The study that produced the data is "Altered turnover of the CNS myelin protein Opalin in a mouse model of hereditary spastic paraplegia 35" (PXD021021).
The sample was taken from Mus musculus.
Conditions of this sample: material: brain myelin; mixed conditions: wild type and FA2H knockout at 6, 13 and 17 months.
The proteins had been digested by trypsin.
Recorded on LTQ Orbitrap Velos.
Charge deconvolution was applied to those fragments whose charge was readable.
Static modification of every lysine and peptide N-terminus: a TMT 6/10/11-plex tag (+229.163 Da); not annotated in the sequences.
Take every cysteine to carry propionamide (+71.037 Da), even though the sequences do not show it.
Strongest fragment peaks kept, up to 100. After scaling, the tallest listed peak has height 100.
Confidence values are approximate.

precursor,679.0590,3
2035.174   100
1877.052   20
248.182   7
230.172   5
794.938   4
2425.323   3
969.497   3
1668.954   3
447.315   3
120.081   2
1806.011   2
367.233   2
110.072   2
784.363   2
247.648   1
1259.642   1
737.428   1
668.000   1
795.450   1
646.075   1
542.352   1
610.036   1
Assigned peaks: 2035.174: p | 230.172: whole tag | 794.938: b9++ | 1668.954: y10 | 447.315: y2 | 120.081: imm. F | 367.233: b1 | 110.072: imm. H | 737.428: b8++
Peptide: HSFCEVLKDAK, 0.90
Intensity explained: 73%; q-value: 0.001; Taxon: Mus musculus